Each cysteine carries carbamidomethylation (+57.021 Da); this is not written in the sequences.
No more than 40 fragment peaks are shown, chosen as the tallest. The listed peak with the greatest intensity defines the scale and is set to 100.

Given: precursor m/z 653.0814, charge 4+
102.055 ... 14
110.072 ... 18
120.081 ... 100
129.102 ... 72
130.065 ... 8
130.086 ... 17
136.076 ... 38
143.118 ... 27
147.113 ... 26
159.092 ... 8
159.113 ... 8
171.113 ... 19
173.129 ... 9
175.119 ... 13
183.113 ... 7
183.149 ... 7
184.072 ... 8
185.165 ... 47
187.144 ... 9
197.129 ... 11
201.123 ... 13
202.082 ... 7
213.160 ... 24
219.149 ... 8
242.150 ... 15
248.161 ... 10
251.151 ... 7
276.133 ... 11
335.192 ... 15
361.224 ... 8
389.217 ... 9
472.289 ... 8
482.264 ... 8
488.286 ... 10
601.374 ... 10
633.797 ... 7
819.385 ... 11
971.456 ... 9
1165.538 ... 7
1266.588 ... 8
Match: LVLGAFVGGSAGNSLTGHNNNFFSTK (probable)
Modified residues: none; Formula: C116H177N33O36; Monoisotopic mass: 2608.3034 Da; Share of listed intensity explained: 77%; Bond coverage: 10 of 25; Source protein: Ficolin-1 (FCN1, O00602); Position in protein: 234-259; Neutral mass: 2608.296 Da; Stretches of unproven order: L1-V2, L3-F6, V7-A11, G12-L15, G17-H18, N19-F22
Fragment ions: 110.072 (H immonium), 120.081 (F immonium), 129.102 (y1-H2O), 130.086 (y1-NH3), 143.118 (int. LG-CO), 147.113 (y1), 171.113 (int. LG), 173.129 (int. SL-CO), 183.113 (int. SL-H2O), 184.072 (int. NS-H2O), 185.165 (a2), 201.123 (int. SL), 202.082 (int. NS), 213.160 (b2), 242.150 (int. LGA), 248.161 (y2), 276.133 (int. GAF), 335.192 (y3), 389.217 (int. LGAF), 482.264 (y4), 601.374 (b6), 633.797 (y11++), 819.385 (y15++), 971.456 (y8), 1165.538 (y10), 1266.588 (y11)

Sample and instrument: Organism: Homo sapiens. The sample: material: peripheral blood mononuclear cells; treatment: untreated control; extract: cytoplasmic proteins; method: LC-MS/MS, Q Exactive. Digest: trypsin. Tandem mass spectra were obtained by HCD.